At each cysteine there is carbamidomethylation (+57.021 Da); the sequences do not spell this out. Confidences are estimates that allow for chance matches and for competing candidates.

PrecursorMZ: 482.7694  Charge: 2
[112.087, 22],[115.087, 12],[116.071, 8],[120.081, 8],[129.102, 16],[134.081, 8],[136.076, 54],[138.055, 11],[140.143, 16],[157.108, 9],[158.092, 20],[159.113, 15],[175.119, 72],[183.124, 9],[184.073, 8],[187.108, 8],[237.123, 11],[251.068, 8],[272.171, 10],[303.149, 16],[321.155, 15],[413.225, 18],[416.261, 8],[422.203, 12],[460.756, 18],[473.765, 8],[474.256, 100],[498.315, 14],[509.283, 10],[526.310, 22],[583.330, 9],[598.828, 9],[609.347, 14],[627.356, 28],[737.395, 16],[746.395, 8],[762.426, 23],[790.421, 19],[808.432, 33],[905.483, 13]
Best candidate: RANAITYR
Match confidence: 99%
Modifications: none | Error: -0.8 ppm | Matched intensity: 69% | Order taken from the database: N3-A4
Ion assignments:
112.087,imm. R-17
136.076,imm. Y
157.108,y1-18
158.092,y1-17
175.119,y1
321.155,y2-17
413.225,b4
422.203,y3-17
473.765,precursor-18^2
474.256,precursor-17^2
498.315,a5
509.283,b5-17
526.310,b5
609.347,b6-18
627.356,b6
737.395,y6
762.426,a7
790.421,b7
808.432,y7

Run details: A palaeoproteomic workflow was tested on laboratory paint reconstructions (mock-ups with egg or animal glue binders and various pigments, sampled as large and small samples) and then applied to micro-samples from a 15th-century panel painting to identify proteinaceous binders and their species of origin. This run is the large sample from paint mock-up C. Extraction in GuHCl/TCEP/CAA/Tris buffer at 80 °C, LysC and trypsin digestion, C18 stage-tip cleanup; nanoLC-MS/MS on Orbitrap (Q Exactive HF/HF-X), data-dependent top-10 HCD, positive mode. Experimental condition: material: paint reconstruction (mock-up). Proteolysis: trypsin. Fragmentation = HCD.